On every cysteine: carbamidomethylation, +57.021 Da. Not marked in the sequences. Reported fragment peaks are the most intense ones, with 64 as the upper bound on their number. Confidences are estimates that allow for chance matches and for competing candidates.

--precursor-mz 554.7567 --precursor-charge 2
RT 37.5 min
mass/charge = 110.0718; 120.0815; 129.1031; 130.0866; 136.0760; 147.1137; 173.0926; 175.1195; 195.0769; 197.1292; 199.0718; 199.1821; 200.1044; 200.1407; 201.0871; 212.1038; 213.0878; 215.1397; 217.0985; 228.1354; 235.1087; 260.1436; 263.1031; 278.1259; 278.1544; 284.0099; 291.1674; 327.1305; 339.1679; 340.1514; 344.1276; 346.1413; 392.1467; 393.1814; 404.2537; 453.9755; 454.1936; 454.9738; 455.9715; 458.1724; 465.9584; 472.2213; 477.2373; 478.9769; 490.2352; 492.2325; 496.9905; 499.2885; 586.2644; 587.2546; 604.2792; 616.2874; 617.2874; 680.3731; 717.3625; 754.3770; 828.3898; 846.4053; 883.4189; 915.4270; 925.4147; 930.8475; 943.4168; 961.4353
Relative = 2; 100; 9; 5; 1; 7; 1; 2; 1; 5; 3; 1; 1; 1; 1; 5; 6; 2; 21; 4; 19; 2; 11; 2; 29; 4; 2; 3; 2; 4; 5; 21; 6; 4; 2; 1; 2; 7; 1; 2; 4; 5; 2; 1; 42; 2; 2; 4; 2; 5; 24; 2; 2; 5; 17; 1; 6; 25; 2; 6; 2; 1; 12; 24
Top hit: FDELNPN(+0.98)MK
P(correct): 0.99
Runners-up: none close
Molecular formula: C48H73N11O17S; Theoretical neutral mass: 1107.4907 Da; Mass error: +7.4 ppm; Backbone bonds with an ion: 8 of 8; Precursor neutral mass: 1107.499 Da; Residues the ladder does not order: none
Fragment matches: 147.1137 -> y1 +K; 278.1544 -> y2 +M; 393.1814 -> y3 +N(+0.98); 490.2352 -> y4 +P; 604.2792 -> y5 +N; 717.3625 -> y6 +L; 846.4053 -> y7 +E; 961.4353 -> y8 +D; 263.1031 -> b2 +FD; 392.1467 -> b3 +E; 129.1031 -> y1-18; 130.0866 -> y1-17; 260.1436 -> y2-18; 472.2213 -> y4-18; 587.2546 -> y5-17; 828.3898 -> y7-18; 943.4168 -> y8-18; 235.1087 -> a2; 200.1407 -> internal LN-28; 212.1038 -> internal NP; 213.0878 -> internal PN(+0.98); 228.1354 -> internal LN; 327.1305 -> internal NPN(+0.98); 344.1276 -> internal PN(+0.98)M; 458.1724 -> internal NPN(+0.98)M; 120.0815 -> F immonium

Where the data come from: Material from Homo sapiens was analysed. The method of fragmentation was HCD.